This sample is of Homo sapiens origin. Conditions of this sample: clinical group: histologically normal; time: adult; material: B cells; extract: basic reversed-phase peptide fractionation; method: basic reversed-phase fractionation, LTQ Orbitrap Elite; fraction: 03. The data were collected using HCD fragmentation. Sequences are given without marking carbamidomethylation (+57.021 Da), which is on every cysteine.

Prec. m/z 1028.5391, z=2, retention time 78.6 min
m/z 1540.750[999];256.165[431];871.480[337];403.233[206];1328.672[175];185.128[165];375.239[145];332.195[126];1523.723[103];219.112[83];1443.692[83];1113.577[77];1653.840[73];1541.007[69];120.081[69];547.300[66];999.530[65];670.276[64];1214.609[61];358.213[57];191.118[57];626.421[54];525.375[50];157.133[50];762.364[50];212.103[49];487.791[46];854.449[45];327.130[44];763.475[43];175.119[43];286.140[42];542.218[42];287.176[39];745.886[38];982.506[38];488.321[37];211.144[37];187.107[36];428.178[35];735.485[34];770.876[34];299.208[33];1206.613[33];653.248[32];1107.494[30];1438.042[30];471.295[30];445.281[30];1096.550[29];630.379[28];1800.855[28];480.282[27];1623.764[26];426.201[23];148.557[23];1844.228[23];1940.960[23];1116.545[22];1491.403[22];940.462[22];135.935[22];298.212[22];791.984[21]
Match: ALAFLPDNTNQPNIMQLR
Probability correct: 99%
Modified residues: none; Calculated monoisotopic mass: 2055.0571 Da; Mass error: +3.2 ppm; Share of listed intensity explained: 79%; Protein match: Protein transport protein Sec31A (SEC31A, O94979); Measured neutral mass: 2055.064 Da
Annotation:
mz,ion
120.081,imm. F
157.133,a2
175.119,y1
185.128,b2
191.118,internal AF-28
211.144,internal LP
212.103,internal PN
219.112,internal AF
256.165,b3
327.130,internal PDN
332.195,internal LAF
358.213,internal FLP
375.239,a4
403.233,b4
428.178,internal PDNT
445.281,internal LAFL
542.218,internal PDNTN
547.300,y4
670.276,internal PDNTNQ
762.364,y13-17^2
770.876,y13^2
854.449,y7-17
871.480,y7
982.506,y8-17
999.530,y8
1096.550,y9-17
1113.577,y9
1328.672,y11
1443.692,y12
1523.723,y13-17
1540.750,y13
1623.764,b15-17
1653.840,y14